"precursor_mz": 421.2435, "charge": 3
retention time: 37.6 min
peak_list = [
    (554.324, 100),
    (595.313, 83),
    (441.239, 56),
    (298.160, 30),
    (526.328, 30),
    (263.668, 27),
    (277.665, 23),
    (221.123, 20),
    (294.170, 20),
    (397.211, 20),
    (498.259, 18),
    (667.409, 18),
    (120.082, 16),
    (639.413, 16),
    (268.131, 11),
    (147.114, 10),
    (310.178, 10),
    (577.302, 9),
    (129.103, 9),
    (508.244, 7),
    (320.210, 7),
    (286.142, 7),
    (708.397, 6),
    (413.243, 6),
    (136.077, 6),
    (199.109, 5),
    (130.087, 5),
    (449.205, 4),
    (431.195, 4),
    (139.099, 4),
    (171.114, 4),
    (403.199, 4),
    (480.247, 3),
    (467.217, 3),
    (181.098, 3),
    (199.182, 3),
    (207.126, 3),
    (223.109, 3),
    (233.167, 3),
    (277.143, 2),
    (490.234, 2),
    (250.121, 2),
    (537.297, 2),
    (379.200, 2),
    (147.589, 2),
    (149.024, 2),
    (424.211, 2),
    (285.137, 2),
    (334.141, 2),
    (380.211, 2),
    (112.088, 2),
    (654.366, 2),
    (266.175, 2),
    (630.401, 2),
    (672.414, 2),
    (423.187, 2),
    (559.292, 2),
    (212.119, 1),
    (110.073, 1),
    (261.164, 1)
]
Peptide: RHFLIPTSYK, 99%
Mods: none
Chemical formula: C60H92N16O14
Theoretical neutral mass: 1260.6979 Da
Matched intensity: 86%
Protein: Protein THEMIS (THEMIS, Q8N1K5)
Protein positions: 330-339
Neutral mass: 1260.709 Da
Order taken from the database: R1-H2
What each peak is: y1 +K at 147.114, y2 +Y at 310.178, y3 +S at 397.211, y3^2 at 199.109, y4 +T at 498.259, y5 +P at 595.313, y5^2 at 298.160, y6 +I at 708.397, b2 +RH at 294.170, b2^2 at 147.589, b3 +F at 441.239, b3^2 at 221.123, b4 +L at 554.324, b4^2 at 277.665, b5 +I at 667.409, y1-18 at 129.103, y1-17 at 130.087, y3-18 at 379.200, y4-18 at 480.247, y5-18 at 577.302, b2-17 at 277.143, b3-17 at 424.211, b3-18^2 at 212.119, b4-17 at 537.297, a2 at 266.175, a3 at 413.243, a4 at 526.328, a5 at 639.413, internal PTS-18 at 268.131, internal HF at 285.137, internal PTS at 286.142, internal PTSY at 449.205, Imm-H at 110.073, Imm-R-17 at 112.088, Imm-F at 120.082, Imm-Y at 136.077

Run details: The biological material was derived from Homo sapiens. For digestion, trypsin was used. Fragmentation by HCD.